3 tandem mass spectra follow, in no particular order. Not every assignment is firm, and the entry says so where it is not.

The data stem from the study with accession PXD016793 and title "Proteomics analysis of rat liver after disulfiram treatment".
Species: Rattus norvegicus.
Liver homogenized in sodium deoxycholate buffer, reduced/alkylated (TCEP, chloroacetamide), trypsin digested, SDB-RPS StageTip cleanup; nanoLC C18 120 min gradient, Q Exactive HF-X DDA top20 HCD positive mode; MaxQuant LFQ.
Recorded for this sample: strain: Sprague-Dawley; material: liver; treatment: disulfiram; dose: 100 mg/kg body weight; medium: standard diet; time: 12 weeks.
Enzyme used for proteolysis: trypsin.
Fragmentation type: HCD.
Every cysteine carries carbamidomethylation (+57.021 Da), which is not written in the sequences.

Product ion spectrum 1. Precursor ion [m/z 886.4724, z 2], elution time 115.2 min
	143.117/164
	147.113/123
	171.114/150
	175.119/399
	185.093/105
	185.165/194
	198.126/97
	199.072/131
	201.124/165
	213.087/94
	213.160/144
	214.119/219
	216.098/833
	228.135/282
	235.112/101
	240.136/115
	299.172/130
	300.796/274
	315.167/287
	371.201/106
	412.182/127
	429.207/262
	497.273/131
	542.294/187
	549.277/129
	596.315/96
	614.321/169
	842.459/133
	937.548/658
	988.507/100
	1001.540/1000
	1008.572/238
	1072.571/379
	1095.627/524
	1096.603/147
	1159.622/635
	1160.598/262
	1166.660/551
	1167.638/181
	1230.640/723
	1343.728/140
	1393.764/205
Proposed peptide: TNVNLASAPLLEQVM(ox)R 99%
Matched peaks:
- y1, 175.119
- b2-17, 199.072
- int NV, 214.119
- b2, 216.098
- int NL, 228.135
- int NLA, 299.172
- b3, 315.167
- b4-17, 412.182
- b4, 429.207
- b5, 542.294
- y4, 549.277
- b6-17, 596.315
- y5-64, 614.321
- y8-64, 937.548
- y8, 1001.540
- y9, 1072.571
- y10, 1159.622
- y11, 1230.640
- y12, 1343.728

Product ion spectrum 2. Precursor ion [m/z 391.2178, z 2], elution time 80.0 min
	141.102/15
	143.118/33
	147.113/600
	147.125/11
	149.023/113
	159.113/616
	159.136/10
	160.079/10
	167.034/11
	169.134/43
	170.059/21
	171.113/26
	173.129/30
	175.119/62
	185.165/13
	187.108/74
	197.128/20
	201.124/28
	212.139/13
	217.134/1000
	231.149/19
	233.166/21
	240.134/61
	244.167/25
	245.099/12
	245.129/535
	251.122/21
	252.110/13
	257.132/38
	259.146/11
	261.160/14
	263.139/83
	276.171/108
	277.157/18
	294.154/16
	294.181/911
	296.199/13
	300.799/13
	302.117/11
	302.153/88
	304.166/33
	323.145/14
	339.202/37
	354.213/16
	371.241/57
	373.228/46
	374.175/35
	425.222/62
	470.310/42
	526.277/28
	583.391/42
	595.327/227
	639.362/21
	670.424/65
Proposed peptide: SVGLMFK 80%
Matched peaks:
- int GL-28, 143.118
- y1, 147.113
- a2, 159.113
- int GL, 171.113
- b2, 187.108
- y2-18, 276.171
- y2-17, 277.157
- y2, 294.181
- int GLM, 302.153
- b4-18, 339.202
- y3, 425.222
- y5, 595.327

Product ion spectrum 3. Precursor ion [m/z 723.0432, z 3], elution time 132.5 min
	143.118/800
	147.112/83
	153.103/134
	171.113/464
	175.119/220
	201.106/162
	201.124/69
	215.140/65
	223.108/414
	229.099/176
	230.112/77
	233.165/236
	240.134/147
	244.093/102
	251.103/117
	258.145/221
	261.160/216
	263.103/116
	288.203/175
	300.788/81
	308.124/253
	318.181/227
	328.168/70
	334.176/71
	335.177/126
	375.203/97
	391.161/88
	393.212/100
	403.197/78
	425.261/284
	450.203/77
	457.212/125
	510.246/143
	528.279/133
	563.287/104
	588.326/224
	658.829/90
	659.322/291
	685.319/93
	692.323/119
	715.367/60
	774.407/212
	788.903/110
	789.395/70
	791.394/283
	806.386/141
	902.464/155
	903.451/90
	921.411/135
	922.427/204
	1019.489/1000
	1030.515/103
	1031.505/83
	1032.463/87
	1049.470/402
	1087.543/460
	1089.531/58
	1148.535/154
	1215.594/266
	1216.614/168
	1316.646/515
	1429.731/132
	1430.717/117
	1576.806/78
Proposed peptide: GLSYGIFITQGQQWYHLR 99%
Matched peaks:
- a2, 143.118
- b2-18, 153.103
- b2, 171.113
- y1, 175.119
- int LS, 201.124
- int IT, 215.140
- int SY-28, 223.108
- int TQ, 230.112
- int IF-28, 233.165
- b3-18, 240.134
- int SY, 251.103
- b3, 258.145
- int IF, 261.160
- y2, 288.203
- int SYG, 308.124
- int GIF, 318.181
- int YGI, 334.176
- b4-18, 403.197
- y3, 425.261
- y4, 588.326
- y10(2+), 658.829
- y11(2+), 715.367
- y5, 774.407
- y12(2+), 788.903
- y6, 902.464
- y7, 1030.515
- y8, 1087.543
- y9, 1215.594
- y10, 1316.646
- y11, 1429.731
- y12, 1576.806